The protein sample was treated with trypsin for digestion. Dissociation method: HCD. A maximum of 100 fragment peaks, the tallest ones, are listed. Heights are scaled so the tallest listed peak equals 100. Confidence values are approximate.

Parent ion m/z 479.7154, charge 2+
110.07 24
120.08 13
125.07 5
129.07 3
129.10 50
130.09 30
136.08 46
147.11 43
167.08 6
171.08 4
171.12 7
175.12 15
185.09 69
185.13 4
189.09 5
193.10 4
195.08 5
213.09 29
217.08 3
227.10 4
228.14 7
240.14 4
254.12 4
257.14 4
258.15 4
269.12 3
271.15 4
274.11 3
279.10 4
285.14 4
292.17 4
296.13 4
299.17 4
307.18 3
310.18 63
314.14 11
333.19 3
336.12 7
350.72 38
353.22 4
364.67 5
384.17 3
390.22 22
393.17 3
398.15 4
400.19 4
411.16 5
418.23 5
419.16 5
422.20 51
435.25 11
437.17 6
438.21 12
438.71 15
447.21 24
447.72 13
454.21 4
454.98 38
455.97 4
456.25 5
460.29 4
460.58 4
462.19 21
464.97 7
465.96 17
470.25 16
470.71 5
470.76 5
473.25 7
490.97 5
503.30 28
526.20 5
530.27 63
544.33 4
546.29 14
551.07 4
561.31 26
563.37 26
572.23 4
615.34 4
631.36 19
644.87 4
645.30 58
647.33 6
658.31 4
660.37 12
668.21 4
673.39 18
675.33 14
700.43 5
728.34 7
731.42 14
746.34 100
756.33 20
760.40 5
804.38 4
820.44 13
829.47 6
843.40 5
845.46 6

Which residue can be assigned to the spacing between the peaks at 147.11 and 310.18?
The interval measures 163.07 and matches tyrosine (Y), residue mass 163.06.

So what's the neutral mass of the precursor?
M = (m/z − 1.00728) × 2 = 957.416 Da.

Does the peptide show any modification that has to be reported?
Yep: deamidation on N4.

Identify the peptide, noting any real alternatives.
DPTN[+0.9840]GYYK
Estimated probability: 0.99

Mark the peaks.
| m/z | ion |
|---|---|
| 746.34 | y6 |
| 185.09 | a2 |
| 530.27 | y4 |
| 310.18 | y2 |
| 645.30 | y5 |
| 422.20 | y7++ |
| 129.10 | y1-H2O |
| 136.08 | imm. Y |
| 147.11 | y1 |
| 130.09 | y1-NH3 |
| 213.09 | b2 |
| 314.14 | b3 |
| 728.34 | y6-H2O |
| 336.12 | internal-N[+0.9840]GY |
| 473.25 | y3 |
| 437.17 | internal-TN[+0.9840]GY |
| 195.08 | b2-H2O |
| 843.40 | y7 |
| 189.09 | internal-TN[+0.9840]-CO |
| 411.16 | b4-H2O |
| 364.67 | y6-H2O++ |
| 296.13 | b3-H2O |
| 292.17 | y2-H2O |
| 217.08 | internal-TN[+0.9840] |
| 274.11 | internal-TN[+0.9840]G |

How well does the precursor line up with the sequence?
Calculated m/z 479.7113 implies an error of +8.6 ppm.

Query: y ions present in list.
y1, y2, y3, y4, y5, y6 and y7.

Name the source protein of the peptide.
Kin of IRRE-like protein 2 (KIRREL2, Q6UWL6), residues 598 to 605.

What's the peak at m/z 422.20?
The signal at m/z 422.20 corresponds to y7++, namely the last 7 residues (PTNGYYK), charge 2+.